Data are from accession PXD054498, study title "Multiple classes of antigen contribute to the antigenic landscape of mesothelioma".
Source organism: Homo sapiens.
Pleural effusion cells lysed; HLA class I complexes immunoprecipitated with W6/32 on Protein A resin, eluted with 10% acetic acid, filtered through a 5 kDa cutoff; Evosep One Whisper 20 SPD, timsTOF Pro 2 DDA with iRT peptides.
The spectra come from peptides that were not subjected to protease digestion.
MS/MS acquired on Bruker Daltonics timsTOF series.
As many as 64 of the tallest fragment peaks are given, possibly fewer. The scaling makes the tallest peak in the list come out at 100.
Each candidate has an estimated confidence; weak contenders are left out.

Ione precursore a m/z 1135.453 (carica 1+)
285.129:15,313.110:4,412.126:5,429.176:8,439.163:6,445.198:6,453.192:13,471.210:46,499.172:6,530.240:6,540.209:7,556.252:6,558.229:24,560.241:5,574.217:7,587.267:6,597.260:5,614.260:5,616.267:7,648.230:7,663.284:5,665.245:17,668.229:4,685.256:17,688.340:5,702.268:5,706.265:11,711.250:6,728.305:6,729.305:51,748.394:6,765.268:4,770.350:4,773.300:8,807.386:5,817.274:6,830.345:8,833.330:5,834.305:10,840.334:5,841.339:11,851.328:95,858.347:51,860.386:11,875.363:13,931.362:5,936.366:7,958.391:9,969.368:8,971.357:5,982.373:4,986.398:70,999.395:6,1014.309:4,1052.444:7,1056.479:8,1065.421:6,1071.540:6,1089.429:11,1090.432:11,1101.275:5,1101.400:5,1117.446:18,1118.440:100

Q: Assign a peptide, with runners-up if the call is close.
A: FHWSGNEQM
Certainty: firm
Other candidates: nothing close

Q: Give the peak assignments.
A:
285.129 b2
471.210 b3
530.240 a4
558.229 b4
597.260 b5-18
648.230 y6-17
665.245 y6
729.305 b6
830.345 a7
833.330 y7-18
834.305 y7-17
840.334 b7-18
851.328 y7
858.347 b7
969.368 b8-17
971.357 y8-17
986.398 b8
1117.446 precursor-18
1118.440 precursor-17

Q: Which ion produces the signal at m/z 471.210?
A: m/z 471.210 is due to b3, that is, the first 3 residues (FHW), charge 1+.

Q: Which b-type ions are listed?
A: b2, b3, b4, b6, b7 and b8.